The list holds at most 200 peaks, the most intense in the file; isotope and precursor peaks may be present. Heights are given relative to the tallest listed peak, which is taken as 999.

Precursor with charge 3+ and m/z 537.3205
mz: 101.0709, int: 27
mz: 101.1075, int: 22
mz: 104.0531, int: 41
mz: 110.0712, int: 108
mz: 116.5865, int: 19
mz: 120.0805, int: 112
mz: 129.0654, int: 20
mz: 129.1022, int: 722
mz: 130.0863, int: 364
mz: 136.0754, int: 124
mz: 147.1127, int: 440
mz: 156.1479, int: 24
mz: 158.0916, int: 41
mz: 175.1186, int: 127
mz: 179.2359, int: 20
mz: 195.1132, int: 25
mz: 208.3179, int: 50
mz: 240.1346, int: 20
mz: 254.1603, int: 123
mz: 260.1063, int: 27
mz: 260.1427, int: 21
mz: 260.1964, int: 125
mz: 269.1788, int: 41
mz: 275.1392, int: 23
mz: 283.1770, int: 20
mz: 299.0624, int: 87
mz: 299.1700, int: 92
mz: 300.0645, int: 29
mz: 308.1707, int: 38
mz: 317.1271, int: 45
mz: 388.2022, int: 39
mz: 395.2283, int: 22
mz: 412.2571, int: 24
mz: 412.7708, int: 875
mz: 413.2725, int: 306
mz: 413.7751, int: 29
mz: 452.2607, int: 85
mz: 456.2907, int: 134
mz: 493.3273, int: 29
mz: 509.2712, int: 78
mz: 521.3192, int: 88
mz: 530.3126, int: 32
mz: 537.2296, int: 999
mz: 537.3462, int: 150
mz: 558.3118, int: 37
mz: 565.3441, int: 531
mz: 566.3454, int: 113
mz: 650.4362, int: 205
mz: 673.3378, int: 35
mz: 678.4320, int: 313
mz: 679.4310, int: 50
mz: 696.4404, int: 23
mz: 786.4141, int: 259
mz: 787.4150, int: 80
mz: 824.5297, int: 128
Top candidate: KMQGILDPRPTIIK
Conf.: very likely, 90%
Mods: none
Formula: C72H128N20O19S
Theoretical neutral mass: 1608.9385 Da
Error: +0.7 ppm
Intensity explained: 63%
Backbone bonds with an ion: 6 of 13
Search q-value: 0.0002
Species: Homo sapiens
Annotated peaks: 101.0709 is imm. Q; 101.1075 is a1; 104.0531 is imm. M; 129.1022 is y1-H2O; 130.0863 is y1-NH3; 147.1127 is y1; 260.1427 is b2; 260.1964 is y2; 299.1700 is QGI internal; 317.1271 is MQG internal; 388.2022 is b3; 412.2571 is QGIL internal; 412.7708 is y7²⁺; 413.2725 is y7²⁺ 13C; 413.7751 is y7²⁺ 13C2; 452.2607 is PRPT internal; 530.3126 is a5; 558.3118 is b5; 565.3441 is PRPTI internal; 566.3454 is PRPTI internal 13C; 678.4320 is PRPTII internal; 679.4310 is PRPTII internal 13C; 786.4141 is b7; 787.4150 is b7 13C; 824.5297 is y7

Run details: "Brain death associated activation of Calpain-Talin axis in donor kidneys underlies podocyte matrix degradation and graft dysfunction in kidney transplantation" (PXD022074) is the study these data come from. The sample was prepared from Homo sapiens. Experimental condition: run type: fraction series; material: kidney cortex biopsy, pooled; fraction: gel slice 08. The proteins were cleaved with trypsin. Spectra from Q Exactive HF.